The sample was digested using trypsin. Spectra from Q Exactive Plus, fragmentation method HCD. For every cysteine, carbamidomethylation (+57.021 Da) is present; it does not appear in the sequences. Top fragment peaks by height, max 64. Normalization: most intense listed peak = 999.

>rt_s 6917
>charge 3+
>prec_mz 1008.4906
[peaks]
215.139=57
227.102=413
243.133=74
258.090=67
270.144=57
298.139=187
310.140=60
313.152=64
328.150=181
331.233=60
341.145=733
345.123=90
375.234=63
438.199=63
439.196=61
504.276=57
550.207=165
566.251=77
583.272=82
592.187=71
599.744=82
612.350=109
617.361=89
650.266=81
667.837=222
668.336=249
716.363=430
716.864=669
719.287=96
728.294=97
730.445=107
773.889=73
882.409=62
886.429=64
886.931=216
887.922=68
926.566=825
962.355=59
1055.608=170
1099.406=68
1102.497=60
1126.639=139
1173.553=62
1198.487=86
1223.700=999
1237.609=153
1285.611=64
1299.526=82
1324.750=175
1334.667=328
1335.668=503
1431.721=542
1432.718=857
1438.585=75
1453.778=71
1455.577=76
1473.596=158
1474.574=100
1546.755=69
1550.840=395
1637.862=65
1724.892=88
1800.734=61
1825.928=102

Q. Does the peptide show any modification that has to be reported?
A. Negative.

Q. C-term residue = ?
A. Arginine (R)

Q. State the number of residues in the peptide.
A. 27 residues.

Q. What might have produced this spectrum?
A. CPSSCPLCHVTSSPETPAEPVLLEVTR
Confidence: 90%
Alternative assignments: none

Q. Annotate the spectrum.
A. b2 at 258.090, internal TPA at 270.144, internal PAE at 298.139, internal PET-H2O at 310.140, internal PET at 328.150, b3 at 345.123, y3 at 375.234, y4 at 504.276, b9(2+) at 550.207, b5 at 592.187, b10(2+) at 599.744, y11(2+) at 612.350, y5 at 617.361, b11(2+) at 650.266, b13-H2O(2+) at 728.294, y6 at 730.445, y8 at 926.566, b8 at 962.355, y9 at 1055.608, b9 at 1099.406, y10 at 1126.639, b10 at 1198.487, y11 at 1223.700, b11 at 1299.526, y12 at 1324.750, y13 at 1453.778, b13-H2O at 1455.577, b13 at 1473.596, y14 at 1550.840, y15 at 1637.862, y16 at 1724.892, b16 at 1800.734, y17 at 1825.928

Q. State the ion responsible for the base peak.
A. m/z 1223.700 corresponds to y11, i.e. the last 11 residues (PAEPVLLEVTR), charge 1+.